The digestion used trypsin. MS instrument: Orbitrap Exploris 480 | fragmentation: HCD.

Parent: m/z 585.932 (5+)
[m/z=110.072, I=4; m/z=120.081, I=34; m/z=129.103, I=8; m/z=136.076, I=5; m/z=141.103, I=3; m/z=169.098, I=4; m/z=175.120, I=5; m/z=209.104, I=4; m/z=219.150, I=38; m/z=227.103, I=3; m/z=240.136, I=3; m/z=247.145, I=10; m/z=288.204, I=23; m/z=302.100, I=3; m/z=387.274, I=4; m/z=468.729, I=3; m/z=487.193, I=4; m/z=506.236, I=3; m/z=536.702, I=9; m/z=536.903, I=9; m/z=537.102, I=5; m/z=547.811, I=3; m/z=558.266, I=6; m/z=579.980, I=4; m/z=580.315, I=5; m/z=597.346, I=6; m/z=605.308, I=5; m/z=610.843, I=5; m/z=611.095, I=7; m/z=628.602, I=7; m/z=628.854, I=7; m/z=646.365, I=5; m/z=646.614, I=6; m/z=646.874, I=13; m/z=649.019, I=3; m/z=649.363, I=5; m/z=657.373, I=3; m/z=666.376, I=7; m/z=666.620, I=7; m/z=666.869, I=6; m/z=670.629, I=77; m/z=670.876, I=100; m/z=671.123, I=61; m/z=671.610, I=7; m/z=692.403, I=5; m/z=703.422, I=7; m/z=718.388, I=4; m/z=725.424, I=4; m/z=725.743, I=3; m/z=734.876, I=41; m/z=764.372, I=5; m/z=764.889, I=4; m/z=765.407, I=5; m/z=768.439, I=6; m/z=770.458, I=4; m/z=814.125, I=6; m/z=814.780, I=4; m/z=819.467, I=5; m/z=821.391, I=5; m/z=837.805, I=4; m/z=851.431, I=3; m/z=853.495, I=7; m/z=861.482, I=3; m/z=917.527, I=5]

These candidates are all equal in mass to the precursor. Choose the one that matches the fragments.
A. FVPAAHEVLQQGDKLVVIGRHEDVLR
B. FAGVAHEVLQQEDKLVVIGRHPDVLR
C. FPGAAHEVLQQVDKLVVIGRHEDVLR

Answer A: FVPAAHEVLQQGDKLVVIGRHEDVLR. Tally of matched b and y ions: 16 for A, 3 for B and 7 for C.

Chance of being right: 0.99
Peaks accounted for:
a2 219.15
imm(F) 120.08
y2 288.20
y11++ 646.87
b2 247.15
y24^5 isotope 536.90
y24^5 536.70
y15++ 853.50
y12++ 703.42
y10++ 597.35
y20+++ 768.44
y21+++ 814.13
y1 175.12
y24^5 2nd isotope 537.10
y16++ 917.53
PAAHEV internal 605.31
y18+++ 692.40
y22+++ 837.81
imm(H) 110.07
y3 387.27
y19+++ 725.42
PAAHE internal 506.24
y9++ 547.81
y23+++ 861.48
PAA internal 240.14